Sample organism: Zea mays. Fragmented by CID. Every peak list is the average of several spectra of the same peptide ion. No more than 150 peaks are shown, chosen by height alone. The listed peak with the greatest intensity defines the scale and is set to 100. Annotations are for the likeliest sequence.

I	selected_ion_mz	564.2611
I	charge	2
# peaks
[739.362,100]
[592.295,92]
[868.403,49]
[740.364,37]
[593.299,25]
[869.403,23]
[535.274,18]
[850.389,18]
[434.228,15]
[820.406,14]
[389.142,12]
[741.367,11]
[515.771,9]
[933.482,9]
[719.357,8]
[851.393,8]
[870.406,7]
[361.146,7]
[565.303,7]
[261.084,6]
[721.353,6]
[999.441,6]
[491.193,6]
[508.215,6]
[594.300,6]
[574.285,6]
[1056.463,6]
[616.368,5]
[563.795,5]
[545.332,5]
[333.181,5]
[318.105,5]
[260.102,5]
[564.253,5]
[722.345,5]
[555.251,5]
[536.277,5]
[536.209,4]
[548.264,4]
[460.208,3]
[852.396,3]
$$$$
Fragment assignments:
333.181: y3 +TGR
434.228: y4 +T
535.274: y5 +T
592.295: y6 +G
739.362: y7 +F
868.403: y8 +E
999.441: y9 +M
1056.463: y10 +G
260.102: b3 +AGM
389.142: b4 +E
536.209: b5 +F
574.285: y6-H2O
721.353: y7-H2O
850.389: y8-H2O
361.146: a4
508.215: a5
555.251: precursor-H2O++
564.253: precursor++
261.084: internal ME
318.105: internal GME
536.277: y5 M+1
593.299: y6 M+1
594.300: y6 M+2
722.345: y7-H2O M+1
740.364: y7 M+1
741.367: y7 M+2
851.393: y8-H2O M+1
852.396: y8-H2O M+2
869.403: y8 M+1
870.406: y8 M+2
Top hit: AGMEFGTTTGR, confident, 99%
Modifications: none; Theoretical neutral mass: 1126.5077 Da; Intensity explained: 87%; Backbone bonds with an ion: 8 of 10; Source protein: Adenylosuccinate synthetase, chloroplastic (PURA, O24578); Organism: Zea mays